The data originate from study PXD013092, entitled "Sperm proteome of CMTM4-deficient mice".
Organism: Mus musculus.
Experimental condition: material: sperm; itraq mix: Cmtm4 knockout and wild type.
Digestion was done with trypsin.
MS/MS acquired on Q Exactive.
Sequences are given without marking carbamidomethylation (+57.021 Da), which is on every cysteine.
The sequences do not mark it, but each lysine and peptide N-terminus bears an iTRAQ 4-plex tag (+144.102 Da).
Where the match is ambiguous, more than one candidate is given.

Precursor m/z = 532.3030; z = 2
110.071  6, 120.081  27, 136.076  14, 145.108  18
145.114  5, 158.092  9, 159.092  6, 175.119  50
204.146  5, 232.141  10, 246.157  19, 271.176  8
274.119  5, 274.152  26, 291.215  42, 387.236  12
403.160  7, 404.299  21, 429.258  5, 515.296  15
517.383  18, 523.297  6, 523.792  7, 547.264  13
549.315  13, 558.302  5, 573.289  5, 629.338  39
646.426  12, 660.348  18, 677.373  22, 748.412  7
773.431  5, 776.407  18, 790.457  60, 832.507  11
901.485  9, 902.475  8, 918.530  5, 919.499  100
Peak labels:
ion	m/z
y(1) +R	175.119
y(4) +NFL	549.315
y(5) +Q	677.373
y(6) +L	790.457
b(1) +E	274.152
b(2) +L	387.236
b(3) +Q	515.296
b(4) +N	629.338
b(5) +F	776.407
y(1)-NH3	158.092
y(2)-NH3	271.176
y(5)-NH3	660.348
y(6)-NH3	773.431
a(1)	246.157
a(5)	748.412
p-H2O^2+	523.297
p-NH3^2+	523.792
imm(F)	120.081
tag ion	145.108
Best hit: ELQNFLR (0.99)
Formula: C45[13C]3H78N13[15N]O13
Error: -2.8 ppm
Share of listed intensity explained: 55%
Bonds covered: 6 of 6
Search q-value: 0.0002